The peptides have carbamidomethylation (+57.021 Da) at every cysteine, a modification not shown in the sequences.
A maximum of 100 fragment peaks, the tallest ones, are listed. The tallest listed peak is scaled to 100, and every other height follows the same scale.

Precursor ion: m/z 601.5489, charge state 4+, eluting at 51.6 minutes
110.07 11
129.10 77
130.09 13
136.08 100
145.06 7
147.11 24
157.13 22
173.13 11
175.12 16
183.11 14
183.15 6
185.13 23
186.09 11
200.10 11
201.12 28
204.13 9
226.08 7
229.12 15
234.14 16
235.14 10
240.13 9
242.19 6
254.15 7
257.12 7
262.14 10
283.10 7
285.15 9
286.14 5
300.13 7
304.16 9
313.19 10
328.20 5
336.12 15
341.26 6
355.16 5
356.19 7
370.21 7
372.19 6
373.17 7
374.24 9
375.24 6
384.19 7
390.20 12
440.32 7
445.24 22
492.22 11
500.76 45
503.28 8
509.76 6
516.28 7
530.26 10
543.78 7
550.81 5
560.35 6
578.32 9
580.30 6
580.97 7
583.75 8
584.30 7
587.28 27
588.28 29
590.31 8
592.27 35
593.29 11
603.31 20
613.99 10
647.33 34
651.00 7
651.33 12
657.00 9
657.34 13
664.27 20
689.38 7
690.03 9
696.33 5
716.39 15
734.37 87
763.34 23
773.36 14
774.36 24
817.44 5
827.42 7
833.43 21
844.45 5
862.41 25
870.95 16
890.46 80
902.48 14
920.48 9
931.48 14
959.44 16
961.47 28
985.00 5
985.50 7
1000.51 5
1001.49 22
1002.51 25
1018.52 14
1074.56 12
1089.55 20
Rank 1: DGYVEVSGKHEEKQQEGGIVSK [very likely]
PTMs: none; Chemical formula: C102H163N29O38; Calculated mass: 2402.1714 Da; Precursor error: -2.0 ppm; Matched intensity: 27%; Bonds covered: 10 of 21; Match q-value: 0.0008; Protein: Heat shock protein beta-8 (Hspb8, Q9JK92); Position in protein: 116-137; Organism: Mus musculus; Neutral mass: 2402.166 Da; Order taken from the database: D1-Y3, G8-Q14, G17-V20
Fragment annotation: immonium Y = 136.08 | y1-H2O = 129.10 | b11-H2O^2 = 592.27 | y1 = 147.11 | y2 = 234.14 | y16^2 = 870.95 | b3 = 336.12 | y12-H2O^2 = 657.34 | y1-NH3 = 130.09 | immonium H = 110.07 | y17^3 = 613.99 | y17^2 = 920.48 | y18^3 = 657.00 | y19^3 = 690.03 | y7 = 689.38 | y18^2+i = 985.50 | a2 = 145.06 | int. EVSG = 373.17 | y16^3 = 580.97 | y15^2 = 827.42 | y6 = 560.35 | y8 = 817.44 | y18^2 = 985.00
Probable second peptide in the scan: IAQGVSGSIQDK/2 at m/z 601.82, with b2 = 185.13 | y2 = 262.14 | b3 = 313.19 | y3 = 390.20 | y4 = 503.28 | y5 = 590.31 | y6 = 647.33 | y7 = 734.37 | y8 = 833.43 | y9 = 890.46 | y10 = 1018.52 | y11 = 1089.55

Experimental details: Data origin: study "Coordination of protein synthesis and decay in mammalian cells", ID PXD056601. The material is from Mus musculus. The proteins had been digested by trypsin. Fragment spectra were generated by HCD and measured on Orbitrap Exploris 480.